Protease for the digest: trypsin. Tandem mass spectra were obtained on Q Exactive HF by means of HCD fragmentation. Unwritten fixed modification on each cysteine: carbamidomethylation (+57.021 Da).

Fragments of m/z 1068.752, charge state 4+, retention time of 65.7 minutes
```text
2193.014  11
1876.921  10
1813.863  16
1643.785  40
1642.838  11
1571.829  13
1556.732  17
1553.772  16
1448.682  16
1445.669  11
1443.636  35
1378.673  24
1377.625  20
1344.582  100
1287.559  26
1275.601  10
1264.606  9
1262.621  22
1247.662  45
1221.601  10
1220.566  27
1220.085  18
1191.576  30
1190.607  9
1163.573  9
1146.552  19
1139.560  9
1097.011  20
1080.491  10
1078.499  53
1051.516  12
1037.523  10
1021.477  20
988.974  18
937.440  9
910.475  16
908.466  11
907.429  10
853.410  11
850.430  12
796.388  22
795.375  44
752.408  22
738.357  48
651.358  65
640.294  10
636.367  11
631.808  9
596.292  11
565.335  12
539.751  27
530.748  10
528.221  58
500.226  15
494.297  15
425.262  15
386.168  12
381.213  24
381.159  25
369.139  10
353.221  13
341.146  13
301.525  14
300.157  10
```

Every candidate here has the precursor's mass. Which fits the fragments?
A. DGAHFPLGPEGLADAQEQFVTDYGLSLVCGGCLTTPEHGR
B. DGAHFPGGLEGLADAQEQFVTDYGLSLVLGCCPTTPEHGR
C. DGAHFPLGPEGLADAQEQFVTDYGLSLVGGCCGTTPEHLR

C, that is, DGAHFPLGPEGLADAQEQFVTDYGLSLVGGCCGTTPEHLR. How many b and y ions does each candidate match? 26 for A, 2 for B and 30 for C.

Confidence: almost certain
Assigned peaks:
| m/z | ion |
|---|---|
| 300.16 | internal EGL |
| 341.15 | internal GPEG |
| 381.16 | b4 |
| 386.17 | internal QEQ |
| 425.26 | y3 |
| 500.23 | a5 |
| 528.22 | b5 |
| 530.75 | b11-H2O(2+) |
| 539.75 | b11(2+) |
| 596.29 | b12(2+) |
| 631.81 | b13(2+) |
| 651.36 | y5 |
| 738.36 | b7 |
| 752.41 | y6 |
| 795.38 | b8 |
| 853.41 | b17(2+) |
| 907.43 | y17(2+) |
| 910.48 | y8 |
| 988.97 | y18(2+) |
| 1021.48 | b10 |
| 1078.50 | b11 |
| 1097.01 | y20(2+) |
| 1146.55 | y21(2+) |
| 1191.58 | b12 |
| 1220.09 | y22(2+) |
| 1262.62 | b13 |
| 1275.60 | y23-NH3(2+) |
| 1287.56 | y11 |
| 1344.58 | y12 |
| 1377.63 | b14 |
| 1443.64 | y13 |
| 1448.68 | b15 |
| 1556.73 | y14 |
| 1643.79 | y15 |
| 1813.86 | y17 |
| 2193.01 | y20 |